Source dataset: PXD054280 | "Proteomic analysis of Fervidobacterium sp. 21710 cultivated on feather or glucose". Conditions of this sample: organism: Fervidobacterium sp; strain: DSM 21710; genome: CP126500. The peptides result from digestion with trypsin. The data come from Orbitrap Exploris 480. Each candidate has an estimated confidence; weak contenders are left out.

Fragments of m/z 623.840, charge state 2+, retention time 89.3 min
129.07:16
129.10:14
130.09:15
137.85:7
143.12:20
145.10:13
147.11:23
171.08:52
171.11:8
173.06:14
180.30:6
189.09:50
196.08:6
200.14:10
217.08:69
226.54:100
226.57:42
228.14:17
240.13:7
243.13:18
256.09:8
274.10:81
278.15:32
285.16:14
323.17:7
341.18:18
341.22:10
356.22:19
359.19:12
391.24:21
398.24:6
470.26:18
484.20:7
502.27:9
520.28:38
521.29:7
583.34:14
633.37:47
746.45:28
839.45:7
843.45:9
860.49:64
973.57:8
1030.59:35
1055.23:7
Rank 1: TDGLNLIELMK
Estimated confidence: 99%
Observed mass: 1245.665 Da
Identified fragments: y1-H2O (129.10); y1-NH3 (130.09); internal-GL-CO (143.12); y1 (147.11); internal-GL (171.11); internal-DG (173.06); a2 (189.09); internal-LN-CO (200.14); b2 (217.08); internal-LN (228.14); internal-IE (243.13); b3-H2O (256.09); b3 (274.10); y2 (278.15); internal-GLN (285.16); internal-LIE (356.22); y3 (391.24); internal-NLIE (470.26); b5-NH3 (484.20); y4-H2O (502.27); y4 (520.28); y5 (633.37); y6 (746.45); y7-NH3 (843.45); y7 (860.49); y8 (973.57); y9 (1030.59)